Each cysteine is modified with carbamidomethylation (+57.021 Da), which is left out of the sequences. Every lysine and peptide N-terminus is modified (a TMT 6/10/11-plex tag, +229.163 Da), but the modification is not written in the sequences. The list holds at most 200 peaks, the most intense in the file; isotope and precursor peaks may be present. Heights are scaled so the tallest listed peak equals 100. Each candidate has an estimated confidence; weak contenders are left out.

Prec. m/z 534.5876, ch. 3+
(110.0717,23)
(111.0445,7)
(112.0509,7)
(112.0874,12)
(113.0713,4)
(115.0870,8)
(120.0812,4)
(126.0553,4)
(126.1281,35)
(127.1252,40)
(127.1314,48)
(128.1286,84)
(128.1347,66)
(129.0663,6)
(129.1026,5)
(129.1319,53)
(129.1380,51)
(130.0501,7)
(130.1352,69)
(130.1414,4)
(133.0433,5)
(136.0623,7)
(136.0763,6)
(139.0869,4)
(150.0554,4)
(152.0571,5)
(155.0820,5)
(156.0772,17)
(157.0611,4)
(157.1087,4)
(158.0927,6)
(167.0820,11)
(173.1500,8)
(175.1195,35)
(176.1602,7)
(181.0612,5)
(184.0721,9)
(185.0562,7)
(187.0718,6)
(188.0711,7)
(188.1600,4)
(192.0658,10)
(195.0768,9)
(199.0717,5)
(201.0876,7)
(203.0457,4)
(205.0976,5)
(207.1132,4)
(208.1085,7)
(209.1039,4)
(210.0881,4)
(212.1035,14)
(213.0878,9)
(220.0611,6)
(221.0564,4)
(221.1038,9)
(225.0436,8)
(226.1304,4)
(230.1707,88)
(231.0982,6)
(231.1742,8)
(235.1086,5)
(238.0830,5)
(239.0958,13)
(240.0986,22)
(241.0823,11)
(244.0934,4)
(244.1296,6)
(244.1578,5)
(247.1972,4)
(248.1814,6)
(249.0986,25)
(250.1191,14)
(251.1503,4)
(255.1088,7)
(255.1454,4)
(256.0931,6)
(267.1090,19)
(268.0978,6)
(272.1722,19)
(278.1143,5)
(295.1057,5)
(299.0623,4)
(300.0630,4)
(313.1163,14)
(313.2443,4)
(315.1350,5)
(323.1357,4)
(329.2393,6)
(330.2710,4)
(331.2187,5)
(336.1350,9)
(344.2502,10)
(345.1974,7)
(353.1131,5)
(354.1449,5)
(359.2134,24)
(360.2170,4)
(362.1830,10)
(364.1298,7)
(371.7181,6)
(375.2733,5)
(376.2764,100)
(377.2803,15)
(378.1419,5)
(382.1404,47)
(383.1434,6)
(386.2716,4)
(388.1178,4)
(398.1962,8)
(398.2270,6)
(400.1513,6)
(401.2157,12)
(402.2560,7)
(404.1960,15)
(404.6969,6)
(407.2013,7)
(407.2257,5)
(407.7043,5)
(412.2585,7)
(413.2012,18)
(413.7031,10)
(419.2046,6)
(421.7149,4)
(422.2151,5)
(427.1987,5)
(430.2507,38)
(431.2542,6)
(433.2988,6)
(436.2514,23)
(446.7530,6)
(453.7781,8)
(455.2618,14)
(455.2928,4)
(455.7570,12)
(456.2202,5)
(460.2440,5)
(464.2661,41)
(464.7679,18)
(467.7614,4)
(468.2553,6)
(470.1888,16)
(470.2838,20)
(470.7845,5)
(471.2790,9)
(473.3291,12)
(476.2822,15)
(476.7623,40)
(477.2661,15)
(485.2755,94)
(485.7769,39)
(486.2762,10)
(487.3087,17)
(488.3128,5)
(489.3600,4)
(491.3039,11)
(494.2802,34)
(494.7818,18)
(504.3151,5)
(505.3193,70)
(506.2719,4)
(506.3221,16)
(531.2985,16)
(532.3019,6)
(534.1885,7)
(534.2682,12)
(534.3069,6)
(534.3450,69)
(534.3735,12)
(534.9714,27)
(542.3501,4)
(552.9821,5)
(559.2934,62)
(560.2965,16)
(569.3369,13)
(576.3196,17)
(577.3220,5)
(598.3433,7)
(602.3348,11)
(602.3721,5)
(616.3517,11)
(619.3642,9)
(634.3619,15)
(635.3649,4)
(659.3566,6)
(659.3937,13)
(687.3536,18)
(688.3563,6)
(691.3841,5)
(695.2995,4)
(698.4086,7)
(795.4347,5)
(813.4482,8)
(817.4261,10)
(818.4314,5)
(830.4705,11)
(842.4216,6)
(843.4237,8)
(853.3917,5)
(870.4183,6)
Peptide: EAEQGS(+79.97)GEEK
Probability correct: 99%
Calculated mass: 1600.7387 Da; Precursor mass error: +1.4 ppm; Neutral mass: 1600.741 Da; Residues the ladder does not order: G5-S6
Peaks accounted for: 126.1281 reporter ion | 127.1252 reporter ion | 127.1314 reporter ion | 128.1286 reporter ion | 128.1347 reporter ion | 129.1319 reporter ion | 129.1380 reporter ion | 130.1352 reporter ion | 130.1414 reporter ion | 230.1707 whole tag | 231.1742 whole tag 13C | 244.1578 y2-H2O++ | 315.1350 internal-EQG | 331.2187 a1 | 359.2134 b1 | 360.2170 b1 13C | 376.2764 y1 | 377.2803 y1 13C | 402.2560 a2 | 430.2507 b2 | 431.2542 b2 13C | 487.3087 y2-H2O | 488.3128 y2-H2O 13C | 505.3193 y2 | 506.3221 y2 13C | 531.2985 a3 | 532.3019 a3 13C | 559.2934 b3 | 560.2965 b3 13C | 616.3517 y3-H2O | 634.3619 y3 | 635.3649 y3 13C | 659.3566 a4 | 687.3536 b4 | 688.3563 b4 13C | 691.3841 y4 | 817.4261 y6-H3PO4 | 818.4314 y6-H3PO4 13C | 870.4183 b7-H3PO4

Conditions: Organism of origin: Mus musculus. Recorded for this sample: strain: C57BL/6J; material: pancreatic islets.